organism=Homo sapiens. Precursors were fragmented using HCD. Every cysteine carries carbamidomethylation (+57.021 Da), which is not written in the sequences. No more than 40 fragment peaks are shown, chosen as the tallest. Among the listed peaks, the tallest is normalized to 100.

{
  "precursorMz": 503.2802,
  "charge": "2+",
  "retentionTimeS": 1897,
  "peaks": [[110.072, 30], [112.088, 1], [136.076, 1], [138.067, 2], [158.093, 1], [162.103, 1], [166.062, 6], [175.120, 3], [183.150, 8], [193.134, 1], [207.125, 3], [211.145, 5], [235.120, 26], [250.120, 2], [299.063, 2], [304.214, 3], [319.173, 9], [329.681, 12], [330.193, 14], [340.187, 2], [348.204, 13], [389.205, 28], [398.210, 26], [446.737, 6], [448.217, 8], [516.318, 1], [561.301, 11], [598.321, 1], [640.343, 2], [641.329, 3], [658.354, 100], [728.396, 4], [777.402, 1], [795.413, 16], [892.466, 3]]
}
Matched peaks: 110.07 is immonium H | 112.09 is immonium R-NH3 | 158.09 is y1-NH3+ | 175.12 is y1+ | 183.15 is a2+ | 193.13 is b2-H2O+ | 207.13 is int(PH-CO) | 211.15 is b2+ | 235.12 is int(PH) | 319.17 is y3+ | 329.68 is y6++ | 330.19 is b3-H2O+ | 340.19 is int(PLE) | 348.20 is b3+ | 389.21 is y7-H2O++ | 398.21 is y7++ | 446.74 is y8++ | 448.22 is y4+ | 561.30 is y5+ | 640.34 is y6-H2O+ | 641.33 is y6-NH3+ | 658.35 is y6+ | 777.40 is y7-H2O+ | 795.41 is y7+ | 892.47 is y8+
Plausible peptides:
- LPHPLEGSR 99%
Mods: none; Chemical formula: C44H72N14O13; Monoisotopic mass: 1004.5403 Da; Mass error: +5.5 ppm; Intensity explained: 93%; Bonds covered: 7 of 8; Measured neutral mass: 1004.546 Da